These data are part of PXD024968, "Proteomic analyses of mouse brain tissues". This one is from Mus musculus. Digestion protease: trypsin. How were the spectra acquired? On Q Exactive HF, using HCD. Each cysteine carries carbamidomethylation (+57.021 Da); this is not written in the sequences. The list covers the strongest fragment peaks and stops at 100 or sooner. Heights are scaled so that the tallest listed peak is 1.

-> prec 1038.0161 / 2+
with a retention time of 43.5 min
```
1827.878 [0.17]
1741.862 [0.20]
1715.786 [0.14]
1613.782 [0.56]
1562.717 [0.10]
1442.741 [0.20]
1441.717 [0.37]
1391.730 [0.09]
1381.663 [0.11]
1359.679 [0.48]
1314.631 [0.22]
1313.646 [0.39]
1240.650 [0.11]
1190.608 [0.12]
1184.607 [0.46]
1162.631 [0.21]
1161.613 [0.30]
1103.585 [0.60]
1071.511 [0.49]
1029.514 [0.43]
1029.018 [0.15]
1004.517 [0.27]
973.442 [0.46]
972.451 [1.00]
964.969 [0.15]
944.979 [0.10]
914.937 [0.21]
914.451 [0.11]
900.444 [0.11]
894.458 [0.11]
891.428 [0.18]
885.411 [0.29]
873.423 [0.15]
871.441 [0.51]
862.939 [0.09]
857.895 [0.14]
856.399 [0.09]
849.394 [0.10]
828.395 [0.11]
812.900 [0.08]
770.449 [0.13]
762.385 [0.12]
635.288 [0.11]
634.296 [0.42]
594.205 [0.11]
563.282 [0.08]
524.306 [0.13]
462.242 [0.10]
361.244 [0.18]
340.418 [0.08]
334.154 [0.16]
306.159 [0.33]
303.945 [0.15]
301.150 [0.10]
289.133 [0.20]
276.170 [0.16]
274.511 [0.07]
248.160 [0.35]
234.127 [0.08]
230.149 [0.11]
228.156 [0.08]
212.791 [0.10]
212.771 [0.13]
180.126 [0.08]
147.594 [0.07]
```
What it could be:
1. WFKGDKELVSGGSCYITK, 0.99
Modified residues: only the fixed ones
Monoisotopic mass: 2074.0194 Da
Error: -0.8 ppm
Intensity explained: 68%
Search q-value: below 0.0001
From protein: Titin (Ttn, A2ASS6)
Organism: Mus musculus
Measured neutral mass: 2074.018 Da
Peak assignments: [(230.15, "y2-H2O"), (248.16, "y2"), (276.17, "internal-FK"), (301.15, "internal-KGD"), (306.16, "a2"), (334.15, "b2"), (361.24, "y3"), (462.24, "b3"), (524.31, "y4"), (634.30, "b5"), (762.39, "b6"), (828.40, "y7"), (849.39, "b15-NH3++"), (857.90, "b15++"), (862.94, "y16-NH3++"), (871.44, "y16++"), (873.42, "b7-H2O"), (885.41, "y8"), (891.43, "b7"), (914.45, "b16++"), (944.98, "y17++"), (964.97, "b17++"), (972.45, "y9"), (1004.52, "b8"), (1029.02, "precursor-H2O++"), (1029.51, "precursor-NH3++"), (1071.51, "y10"), (1103.59, "b9"), (1184.61, "y11"), (1190.61, "b10"), (1313.65, "y12"), (1441.72, "y13"), (1613.78, "y15"), (1741.86, "y16"), (1827.88, "b16")]